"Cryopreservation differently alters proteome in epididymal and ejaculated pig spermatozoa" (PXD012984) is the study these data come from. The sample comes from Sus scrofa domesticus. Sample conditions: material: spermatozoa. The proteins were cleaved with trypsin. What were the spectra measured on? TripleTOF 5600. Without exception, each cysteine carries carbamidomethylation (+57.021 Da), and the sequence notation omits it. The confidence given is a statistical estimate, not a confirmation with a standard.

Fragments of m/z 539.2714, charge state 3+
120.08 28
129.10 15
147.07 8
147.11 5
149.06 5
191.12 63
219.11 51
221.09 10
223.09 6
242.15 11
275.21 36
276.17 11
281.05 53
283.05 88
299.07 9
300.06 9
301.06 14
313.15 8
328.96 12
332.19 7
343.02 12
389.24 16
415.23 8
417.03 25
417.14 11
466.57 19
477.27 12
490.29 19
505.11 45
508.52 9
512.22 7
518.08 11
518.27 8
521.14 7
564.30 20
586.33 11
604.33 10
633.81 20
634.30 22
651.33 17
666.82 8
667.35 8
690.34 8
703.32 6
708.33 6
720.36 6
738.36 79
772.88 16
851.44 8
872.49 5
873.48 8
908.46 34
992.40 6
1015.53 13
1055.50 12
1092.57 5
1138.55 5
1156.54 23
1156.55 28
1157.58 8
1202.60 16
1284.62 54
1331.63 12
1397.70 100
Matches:
#1 AFIQTM(ox)GISSSSDKK	almost certain
Elemental formula: C68H114N18O25S | Error: +0.0 ppm | Order taken from the database: S12-D13
Peak annotations:
- y13, 1397.70
- y7, 738.36
- a2, 191.12
- y12, 1284.62
- b2, 219.11
- y2, 275.21
- y9, 908.46
- F immonium, 120.08
- y11, 1156.55
- y6-NH3, 634.30
- y12-H2O++, 633.81
- y5, 564.30
- y6, 651.33
- y14++, 772.88
- y1-H2O, 129.10
- y10, 1055.50
- y4, 477.27
- y13-H2O++, 690.34
- y8, 851.44
- b3, 332.19
- y7-H2O, 720.36
- b6, 708.33
- y1, 147.11
- y11-H2O, 1138.55